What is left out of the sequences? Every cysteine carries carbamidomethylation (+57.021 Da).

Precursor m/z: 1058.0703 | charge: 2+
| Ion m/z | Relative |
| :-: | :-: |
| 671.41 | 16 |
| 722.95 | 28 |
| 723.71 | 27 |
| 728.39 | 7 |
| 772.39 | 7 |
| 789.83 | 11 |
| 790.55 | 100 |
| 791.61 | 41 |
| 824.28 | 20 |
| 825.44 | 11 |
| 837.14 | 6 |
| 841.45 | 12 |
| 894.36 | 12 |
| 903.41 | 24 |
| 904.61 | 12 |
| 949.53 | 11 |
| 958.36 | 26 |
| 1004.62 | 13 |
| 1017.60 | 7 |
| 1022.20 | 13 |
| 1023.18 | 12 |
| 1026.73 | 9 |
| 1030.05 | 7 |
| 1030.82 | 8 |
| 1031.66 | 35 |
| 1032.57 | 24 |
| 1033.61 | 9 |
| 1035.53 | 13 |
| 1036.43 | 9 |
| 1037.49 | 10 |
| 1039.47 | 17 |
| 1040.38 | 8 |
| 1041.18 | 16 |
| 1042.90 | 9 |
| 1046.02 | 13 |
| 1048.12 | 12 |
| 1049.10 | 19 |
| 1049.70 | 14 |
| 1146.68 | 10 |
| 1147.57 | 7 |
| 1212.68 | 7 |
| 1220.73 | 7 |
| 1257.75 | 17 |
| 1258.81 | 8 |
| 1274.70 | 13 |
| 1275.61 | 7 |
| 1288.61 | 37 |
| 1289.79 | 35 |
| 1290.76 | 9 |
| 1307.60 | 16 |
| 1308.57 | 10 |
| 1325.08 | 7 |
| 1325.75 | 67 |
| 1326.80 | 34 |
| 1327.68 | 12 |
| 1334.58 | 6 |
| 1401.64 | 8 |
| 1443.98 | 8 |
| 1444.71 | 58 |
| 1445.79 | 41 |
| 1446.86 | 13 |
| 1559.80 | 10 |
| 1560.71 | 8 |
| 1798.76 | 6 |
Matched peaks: y7 (790.55), y8 (903.41), y9 (1031.66), y10 (1146.68), y11 (1274.70), y13 (1444.71), y13^2+ (722.95), y14 (1559.80), y15^2+ (837.14), y17^2+ (958.36), b6 (671.41), b7 (728.39), b8 (841.45), b11 (1212.68), b12 (1325.75), b16 (1798.76), y7-H2O (772.39), y11-NH3 (1257.75), b12-H2O (1307.60), parent-H2O^2+ (1049.10), y7 iso1 (791.61), y8 iso1 (904.61), y9 iso1 (1032.57), y10 iso1 (1147.57), y11-NH3 iso1 (1258.81), y11 iso1 (1275.61), b12-H2O iso1 (1308.57), b12 iso1 (1326.80), y13 iso1 (1445.79), y14 iso1 (1560.71)
Proposed sequence: AEELLDGIQDKIPTFQGLK
Conf.: 99%
Next best: n/a
Mods: none | Chemical formula: C95H155N23O31 | Precursor error: +0.1 ppm | Matched intensity: 61% | Backbone bonds with an ion: 11 of 18 | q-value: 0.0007 | Taxon: Mus musculus | Observed mass: 2114.126 Da | Residues the ladder does not order: A1-E2, E3-L4, P13-Q16, G17-K19

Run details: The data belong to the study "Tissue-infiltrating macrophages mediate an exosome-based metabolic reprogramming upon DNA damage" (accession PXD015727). Sample species: Mus musculus. Digest: trypsin. For these measurements the instrument was LTQ Orbitrap. Fragments were measured at unit resolution, so match them within 0.5 m/z.